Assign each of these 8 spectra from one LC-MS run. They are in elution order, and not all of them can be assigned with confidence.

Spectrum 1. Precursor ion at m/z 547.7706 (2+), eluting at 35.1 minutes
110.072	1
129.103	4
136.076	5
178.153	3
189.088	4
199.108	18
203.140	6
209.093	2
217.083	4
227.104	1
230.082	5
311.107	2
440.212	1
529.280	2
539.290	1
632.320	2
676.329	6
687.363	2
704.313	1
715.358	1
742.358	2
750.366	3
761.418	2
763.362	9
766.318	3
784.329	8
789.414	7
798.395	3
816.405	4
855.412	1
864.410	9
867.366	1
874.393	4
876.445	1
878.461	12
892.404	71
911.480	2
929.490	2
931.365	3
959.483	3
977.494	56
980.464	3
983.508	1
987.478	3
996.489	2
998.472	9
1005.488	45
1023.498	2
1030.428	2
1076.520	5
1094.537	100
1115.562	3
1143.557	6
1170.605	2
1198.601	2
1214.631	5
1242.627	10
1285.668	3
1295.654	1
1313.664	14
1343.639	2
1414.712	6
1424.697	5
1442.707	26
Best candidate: SEKRMMEIA - 0.99
Peak identities:
110.072	1	?
129.103	4	?
136.076	5	?
178.153	3	?
189.088	4	a2
199.108	18	?
203.140	6	y2
209.093	2	?
217.083	4	b2
227.104	1	?
230.082	5	?
311.107	2	?
440.212	1	?
529.280	2	?
539.290	1	?
632.320	2	b5
676.329	6	?
687.363	2	?
704.313	1	?
715.358	1	?
742.358	2	?
750.366	3	y6
761.418	2	?
763.362	9	b6
766.318	3	?
784.329	8	?
789.414	7	?
798.395	3	?
816.405	4	?
855.412	1	?
864.410	9	a7
867.366	1	?
874.393	4	b7-18
876.445	1	?
878.461	12	y7
892.404	71	b7
911.480	2	?
929.490	2	?
931.365	3	?
959.483	3	?
977.494	56	a8
980.464	3	?
983.508	1	?
987.478	3	b8-18
996.489	2	?
998.472	9	?
1005.488	45	b8
1023.498	2	?
1030.428	2	?
1076.520	5	?
1094.537	100	precursor
1115.562	3	?
1143.557	6	?
1170.605	2	?
1198.601	2	?
1214.631	5	?
1242.627	10	?
1285.668	3	?
1295.654	1	?
1313.664	14	?
1343.639	2	?
1414.712	6	?
1424.697	5	?
1442.707	26	?

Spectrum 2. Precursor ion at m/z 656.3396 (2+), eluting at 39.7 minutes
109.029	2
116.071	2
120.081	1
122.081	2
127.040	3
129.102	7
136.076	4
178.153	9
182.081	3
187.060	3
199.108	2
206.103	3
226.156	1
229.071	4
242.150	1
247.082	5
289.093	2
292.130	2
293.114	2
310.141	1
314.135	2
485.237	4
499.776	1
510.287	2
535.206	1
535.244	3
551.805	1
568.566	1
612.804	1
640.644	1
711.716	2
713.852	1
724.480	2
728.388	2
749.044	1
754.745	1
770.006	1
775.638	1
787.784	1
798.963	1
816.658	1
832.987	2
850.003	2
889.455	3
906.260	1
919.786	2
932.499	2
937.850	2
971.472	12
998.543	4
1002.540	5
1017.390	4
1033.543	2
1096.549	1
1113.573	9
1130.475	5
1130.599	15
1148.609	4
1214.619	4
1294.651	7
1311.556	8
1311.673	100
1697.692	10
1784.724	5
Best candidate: PTDYRKQLQY - 0.99
Peak identities:
109.029	2	?
116.071	2	?
120.081	1	?
122.081	2	?
127.040	3	?
129.102	7	?
136.076	4	Imm-Y
178.153	9	?
182.081	3	y1
187.060	3	?
199.108	2	b2
206.103	3	?
226.156	1	?
229.071	4	?
242.150	1	?
247.082	5	?
289.093	2	?
292.130	2	y2-18
293.114	2	y2-17
310.141	1	y2
314.135	2	b3
485.237	4	?
499.776	1	y7(2+)
510.287	2	?
535.206	1	?
535.244	3	?
551.805	1	?
568.566	1	?
612.804	1	?
640.644	1	?
711.716	2	?
713.852	1	?
724.480	2	?
728.388	2	?
749.044	1	?
754.745	1	?
770.006	1	?
775.638	1	?
787.784	1	?
798.963	1	?
816.658	1	?
832.987	2	?
850.003	2	?
889.455	3	b7
906.260	1	?
919.786	2	?
932.499	2	?
937.850	2	?
971.472	12	?
998.543	4	y7
1002.540	5	b8
1017.390	4	?
1033.543	2	?
1096.549	1	y8-17
1113.573	9	y8
1130.475	5	?
1130.599	15	b9
1148.609	4	?
1214.619	4	y9
1294.651	7	?
1311.556	8	?
1311.673	100	precursor
1697.692	10	?
1784.724	5	?

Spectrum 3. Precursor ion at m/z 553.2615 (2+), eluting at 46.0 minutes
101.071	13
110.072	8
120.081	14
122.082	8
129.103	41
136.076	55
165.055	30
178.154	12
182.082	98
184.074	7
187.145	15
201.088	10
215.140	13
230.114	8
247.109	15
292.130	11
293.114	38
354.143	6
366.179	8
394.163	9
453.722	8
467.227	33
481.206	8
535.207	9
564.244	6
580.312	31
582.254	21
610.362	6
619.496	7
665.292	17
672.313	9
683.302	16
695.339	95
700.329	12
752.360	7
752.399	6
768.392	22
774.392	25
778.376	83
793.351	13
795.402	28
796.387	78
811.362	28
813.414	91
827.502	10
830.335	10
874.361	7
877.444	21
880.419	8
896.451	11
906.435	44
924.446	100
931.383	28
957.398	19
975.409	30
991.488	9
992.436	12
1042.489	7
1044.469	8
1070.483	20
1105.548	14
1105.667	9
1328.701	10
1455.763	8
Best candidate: ITDHLDTQY - 0.99
Peak identities:
101.071	13	Imm-Q
110.072	8	Imm-H
120.081	14	?
122.082	8	?
129.103	41	?
136.076	55	Imm-Y
165.055	30	?
178.154	12	?
182.082	98	y1
184.074	7	?
187.145	15	a2
201.088	10	?
215.140	13	b2
230.114	8	internal-TQ
247.109	15	?
292.130	11	y2-18
293.114	38	y2-17
354.143	6	internal-TDH
366.179	8	internal-DHL
394.163	9	y3-17
453.722	8	b8-18(2+)
467.227	33	b4
481.206	8	internal-DHLD
535.207	9	?
564.244	6	?
580.312	31	b5
582.254	21	?
610.362	6	?
619.496	7	?
665.292	17	?
672.313	9	?
683.302	16	?
695.339	95	b6
700.329	12	?
752.360	7	?
752.399	6	?
768.392	22	a7
774.392	25	?
778.376	83	b7-18
793.351	13	?
795.402	28	?
796.387	78	b7
811.362	28	?
813.414	91	?
827.502	10	?
830.335	10	?
874.361	7	y7-17
877.444	21	?
880.419	8	?
896.451	11	a8
906.435	44	b8-18
924.446	100	b8
931.383	28	?
957.398	19	?
975.409	30	y8-17
991.488	9	?
992.436	12	y8
1042.489	7	?
1044.469	8	?
1070.483	20	?
1105.548	14	?
1105.667	9	?
1328.701	10	?
1455.763	8	?

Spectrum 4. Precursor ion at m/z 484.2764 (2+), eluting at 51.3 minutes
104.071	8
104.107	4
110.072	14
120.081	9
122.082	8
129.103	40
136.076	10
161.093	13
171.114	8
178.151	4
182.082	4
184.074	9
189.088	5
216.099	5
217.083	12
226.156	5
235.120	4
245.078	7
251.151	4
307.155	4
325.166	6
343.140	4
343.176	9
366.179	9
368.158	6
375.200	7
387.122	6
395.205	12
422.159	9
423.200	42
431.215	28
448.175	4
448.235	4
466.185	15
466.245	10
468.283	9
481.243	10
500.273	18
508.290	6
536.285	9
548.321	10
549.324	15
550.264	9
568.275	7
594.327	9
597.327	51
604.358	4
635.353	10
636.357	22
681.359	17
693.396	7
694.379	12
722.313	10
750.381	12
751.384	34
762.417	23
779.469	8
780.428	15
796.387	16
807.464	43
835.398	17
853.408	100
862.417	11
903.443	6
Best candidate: KLEPEAPAL - 0.35
Peak identities:
104.071	8	?
104.107	4	?
110.072	14	?
120.081	9	?
122.082	8	?
129.103	40	?
136.076	10	?
161.093	13	?
171.114	8	?
178.151	4	?
182.082	4	?
184.074	9	?
189.088	5	?
216.099	5	?
217.083	12	?
226.156	5	?
235.120	4	?
245.078	7	?
251.151	4	?
307.155	4	?
325.166	6	?
343.140	4	?
343.176	9	?
366.179	9	?
368.158	6	?
375.200	7	?
387.122	6	?
395.205	12	?
422.159	9	?
423.200	42	?
431.215	28	?
448.175	4	?
448.235	4	?
466.185	15	?
466.245	10	?
468.283	9	b4
481.243	10	?
500.273	18	y5
508.290	6	?
536.285	9	?
548.321	10	?
549.324	15	?
550.264	9	?
568.275	7	?
594.327	9	?
597.327	51	b5
604.358	4	?
635.353	10	?
636.357	22	?
681.359	17	?
693.396	7	?
694.379	12	?
722.313	10	?
750.381	12	?
751.384	34	?
762.417	23	?
779.469	8	?
780.428	15	?
796.387	16	?
807.464	43	?
835.398	17	?
853.408	100	?
862.417	11	?
903.443	6	?

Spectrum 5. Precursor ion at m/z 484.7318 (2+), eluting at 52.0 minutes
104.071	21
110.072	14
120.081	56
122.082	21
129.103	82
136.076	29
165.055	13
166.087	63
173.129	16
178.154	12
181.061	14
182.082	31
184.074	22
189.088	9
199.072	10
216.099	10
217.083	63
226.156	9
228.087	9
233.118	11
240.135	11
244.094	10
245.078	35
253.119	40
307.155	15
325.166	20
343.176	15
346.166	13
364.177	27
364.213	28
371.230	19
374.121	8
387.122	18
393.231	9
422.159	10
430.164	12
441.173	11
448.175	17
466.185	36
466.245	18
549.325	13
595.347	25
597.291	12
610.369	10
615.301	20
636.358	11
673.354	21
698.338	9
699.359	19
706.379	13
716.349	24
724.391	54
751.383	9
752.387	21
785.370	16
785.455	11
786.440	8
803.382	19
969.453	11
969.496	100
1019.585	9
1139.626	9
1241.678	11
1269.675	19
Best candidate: DEEKITSF - 0.99
Peak identities:
104.071	21	?
110.072	14	?
120.081	56	Imm-F
122.082	21	?
129.103	82	?
136.076	29	?
165.055	13	?
166.087	63	y1
173.129	16	?
178.154	12	?
181.061	14	?
182.082	31	?
184.074	22	?
189.088	9	?
199.072	10	?
216.099	10	?
217.083	63	a2
226.156	9	?
228.087	9	?
233.118	11	?
240.135	11	?
244.094	10	?
245.078	35	b2
253.119	40	y2
307.155	15	?
325.166	20	?
343.176	15	?
346.166	13	?
364.177	27	?
364.213	28	?
371.230	19	internal-EKI
374.121	8	b3
387.122	18	?
393.231	9	?
422.159	10	?
430.164	12	?
441.173	11	?
448.175	17	?
466.185	36	?
466.245	18	?
549.325	13	?
595.347	25	y5
597.291	12	b5-18
610.369	10	?
615.301	20	b5
636.358	11	?
673.354	21	?
698.338	9	b6-18
699.359	19	?
706.379	13	y6-18
716.349	24	b6
724.391	54	y6
751.383	9	?
752.387	21	?
785.370	16	b7-18
785.455	11	?
786.440	8	?
803.382	19	b7
969.453	11	?
969.496	100	?
1019.585	9	?
1139.626	9	?
1241.678	11	?
1269.675	19	?

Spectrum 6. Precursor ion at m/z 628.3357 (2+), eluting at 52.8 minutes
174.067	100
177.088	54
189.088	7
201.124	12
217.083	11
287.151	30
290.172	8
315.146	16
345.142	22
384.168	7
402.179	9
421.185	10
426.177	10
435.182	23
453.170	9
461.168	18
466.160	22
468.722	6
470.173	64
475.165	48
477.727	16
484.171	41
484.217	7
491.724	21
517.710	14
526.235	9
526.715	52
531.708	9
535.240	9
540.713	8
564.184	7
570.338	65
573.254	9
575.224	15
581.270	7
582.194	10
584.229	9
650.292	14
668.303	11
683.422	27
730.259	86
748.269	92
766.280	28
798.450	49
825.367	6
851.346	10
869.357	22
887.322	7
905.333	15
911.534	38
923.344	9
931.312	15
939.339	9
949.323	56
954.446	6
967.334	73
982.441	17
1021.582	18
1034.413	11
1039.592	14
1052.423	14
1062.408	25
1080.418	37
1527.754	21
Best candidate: SEQLDLPVRQA - 0.99
Peak identities:
174.067	100	?
177.088	54	?
189.088	7	a2
201.124	12	?
217.083	11	b2
287.151	30	?
290.172	8	?
315.146	16	?
345.142	22	b3
384.168	7	?
402.179	9	?
421.185	10	?
426.177	10	?
435.182	23	?
453.170	9	?
461.168	18	?
466.160	22	?
468.722	6	?
470.173	64	?
475.165	48	?
477.727	16	?
484.171	41	?
484.217	7	?
491.724	21	?
517.710	14	?
526.235	9	?
526.715	52	?
531.708	9	?
535.240	9	?
540.713	8	?
564.184	7	?
570.338	65	y5
573.254	9	b5
575.224	15	?
581.270	7	?
582.194	10	?
584.229	9	?
650.292	14	?
668.303	11	?
683.422	27	y6
730.259	86	?
748.269	92	?
766.280	28	?
798.450	49	y7
825.367	6	?
851.346	10	?
869.357	22	?
887.322	7	?
905.333	15	?
911.534	38	y8
923.344	9	?
931.312	15	?
939.339	9	?
949.323	56	?
954.446	6	?
967.334	73	?
982.441	17	?
1021.582	18	y9-18
1034.413	11	?
1039.592	14	y9
1052.423	14	?
1062.408	25	?
1080.418	37	?
1527.754	21	?

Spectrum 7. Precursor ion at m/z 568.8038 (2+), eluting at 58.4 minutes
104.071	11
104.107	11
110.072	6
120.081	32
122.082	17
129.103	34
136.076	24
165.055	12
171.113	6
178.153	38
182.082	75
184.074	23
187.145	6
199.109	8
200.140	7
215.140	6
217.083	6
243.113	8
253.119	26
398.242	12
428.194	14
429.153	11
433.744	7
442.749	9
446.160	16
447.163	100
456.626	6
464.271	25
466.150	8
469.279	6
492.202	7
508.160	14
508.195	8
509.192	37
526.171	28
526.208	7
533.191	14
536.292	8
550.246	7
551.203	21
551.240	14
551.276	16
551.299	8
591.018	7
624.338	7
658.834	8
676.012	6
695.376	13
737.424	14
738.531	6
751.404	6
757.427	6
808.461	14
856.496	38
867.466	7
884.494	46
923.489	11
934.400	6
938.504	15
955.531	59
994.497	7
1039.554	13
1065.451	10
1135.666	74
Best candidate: PTAKPELFAY - 0.99
Peak identities:
104.071	11	?
104.107	11	?
110.072	6	?
120.081	32	Imm-F
122.082	17	?
129.103	34	?
136.076	24	Imm-Y
165.055	12	?
171.113	6	a2
178.153	38	?
182.082	75	y1
184.074	23	?
187.145	6	?
199.109	8	b2
200.140	7	?
215.140	6	?
217.083	6	?
243.113	8	?
253.119	26	y2
398.242	12	b4
428.194	14	?
429.153	11	?
433.744	7	b8-18(2+)
442.749	9	b8(2+)
446.160	16	?
447.163	100	?
456.626	6	?
464.271	25	?
466.150	8	?
469.279	6	?
492.202	7	?
508.160	14	?
508.195	8	?
509.192	37	?
526.171	28	?
526.208	7	?
533.191	14	?
536.292	8	?
550.246	7	?
551.203	21	?
551.240	14	?
551.276	16	?
551.299	8	?
591.018	7	?
624.338	7	b6
658.834	8	?
676.012	6	?
695.376	13	?
737.424	14	b7
738.531	6	?
751.404	6	?
757.427	6	?
808.461	14	?
856.496	38	a8
867.466	7	y7
884.494	46	b8
923.489	11	?
934.400	6	?
938.504	15	y8
955.531	59	b9
994.497	7	?
1039.554	13	y9
1065.451	10	?
1135.666	74	?

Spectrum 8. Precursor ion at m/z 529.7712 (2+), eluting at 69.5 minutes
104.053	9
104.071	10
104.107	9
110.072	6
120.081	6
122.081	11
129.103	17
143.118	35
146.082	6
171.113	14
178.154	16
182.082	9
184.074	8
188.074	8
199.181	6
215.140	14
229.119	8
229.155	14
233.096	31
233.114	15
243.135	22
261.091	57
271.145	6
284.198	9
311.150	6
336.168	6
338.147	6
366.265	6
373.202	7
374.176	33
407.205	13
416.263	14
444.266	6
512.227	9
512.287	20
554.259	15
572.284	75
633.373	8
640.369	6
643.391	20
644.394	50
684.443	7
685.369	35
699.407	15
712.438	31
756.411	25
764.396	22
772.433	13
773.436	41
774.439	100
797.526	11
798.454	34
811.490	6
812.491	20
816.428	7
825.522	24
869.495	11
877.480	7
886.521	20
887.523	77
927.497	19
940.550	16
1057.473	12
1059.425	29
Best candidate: MELLPTHAF - 0.99
Peak identities:
104.053	9	Imm-M
104.071	10	?
104.107	9	?
110.072	6	Imm-H
120.081	6	Imm-F
122.081	11	?
129.103	17	?
143.118	35	?
146.082	6	?
171.113	14	?
178.154	16	?
182.082	9	?
184.074	8	?
188.074	8	?
199.181	6	?
215.140	14	?
229.119	8	?
229.155	14	?
233.096	31	a2
233.114	15	?
243.135	22	?
261.091	57	b2
271.145	6	?
284.198	9	?
311.150	6	?
336.168	6	internal-PTH
338.147	6	?
366.265	6	?
373.202	7	?
374.176	33	b3
407.205	13	internal-PTHA
416.263	14	?
444.266	6	?
512.227	9	?
512.287	20	?
554.259	15	?
572.284	75	y5
633.373	8	?
640.369	6	?
643.391	20	?
644.394	50	?
684.443	7	?
685.369	35	?
699.407	15	?
712.438	31	?
756.411	25	?
764.396	22	?
772.433	13	?
773.436	41	?
774.439	100	?
797.526	11	?
798.454	34	y7
811.490	6	?
812.491	20	?
816.428	7	?
825.522	24	?
869.495	11	?
877.480	7	?
886.521	20	?
887.523	77	?
927.497	19	y8
940.550	16	?
1057.473	12	?
1059.425	29	?

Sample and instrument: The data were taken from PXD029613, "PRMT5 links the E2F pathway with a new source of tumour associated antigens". The sample was obtained from Homo sapiens. Conditions of this sample: strain: HCT116; material: colon cancer cells. There was no protease digestion in this experiment. Spectra were acquired on Orbitrap Fusion Lumos.